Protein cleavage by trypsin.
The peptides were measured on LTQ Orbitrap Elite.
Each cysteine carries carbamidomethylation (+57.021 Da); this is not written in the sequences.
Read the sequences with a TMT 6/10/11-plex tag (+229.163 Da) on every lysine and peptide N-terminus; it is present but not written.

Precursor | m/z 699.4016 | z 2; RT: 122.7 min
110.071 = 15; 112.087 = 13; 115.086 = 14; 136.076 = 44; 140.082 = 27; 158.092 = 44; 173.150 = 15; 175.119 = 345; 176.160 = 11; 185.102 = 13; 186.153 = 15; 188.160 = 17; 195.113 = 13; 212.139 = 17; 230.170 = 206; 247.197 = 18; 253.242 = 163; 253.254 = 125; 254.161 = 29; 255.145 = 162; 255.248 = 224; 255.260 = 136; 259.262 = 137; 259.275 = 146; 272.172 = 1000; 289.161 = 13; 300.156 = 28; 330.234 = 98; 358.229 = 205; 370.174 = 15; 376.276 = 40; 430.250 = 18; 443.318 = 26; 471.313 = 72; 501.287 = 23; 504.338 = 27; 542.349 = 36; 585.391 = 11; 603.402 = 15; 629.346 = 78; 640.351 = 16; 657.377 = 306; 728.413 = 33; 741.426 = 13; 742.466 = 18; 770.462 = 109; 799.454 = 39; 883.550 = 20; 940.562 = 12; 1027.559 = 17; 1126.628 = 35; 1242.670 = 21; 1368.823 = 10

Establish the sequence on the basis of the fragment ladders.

With m/z 699.4016 and charge 2+, the precursor has a neutral mass of 1396.789 Da.

The y ions, taken from the C-terminus, build up from water plus a proton (19.018):
y1 175.119: +156.101 = R
y2 272.172: +97.053 = P
y? 741.426: +469.254 = a gap of unknown composition
MH+ - last y ion: 656.37 = a gap of unknown composition

For the b series, read from the N-terminus and start from a proton (1.007):
b1 358.229: +357.222 = Q with the terminal +229.16
b2 471.313: +113.084 = L/I
b3 542.349: +71.036 = A
b4 657.377: +115.028 = D
b5 770.462: +113.085 = L/I
b6 883.550: +113.088 = L/I
b7 940.562: +57.012 = G
b? 1126.628: +186.066 = a gap (could be W, or A + D, or E + G, in either order)
Gap between the last b ion and the whole peptide (MH+, less water): 253.16 = a gap (could be P + R, in either order)

These steps get as far as QLADLLG<gap 186.066>PR, leaving the gaps open. Each L may be isoleucine.

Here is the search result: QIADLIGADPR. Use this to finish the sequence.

186.066: AD, 186.064 by calculation
Total: 1396.788 Da calculated, 1396.789 Da from the precursor.

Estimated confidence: 99%
Labelled peaks: y1 175.119, y2 272.172, y7 741.426, b1 358.229, b2 471.313, b3 542.349, b4 657.377, b5 770.462, b6 883.550, b7 940.562, b9 1126.628, y1-NH3 158.092, y2-H2O 254.161, y2-NH3 255.145, y3-NH3 370.174, b4-NH3 640.351, a1 330.234, a2 443.318, a5 742.466, int. IAD 300.156, immonium R-NH3 112.087, whole tag 230.170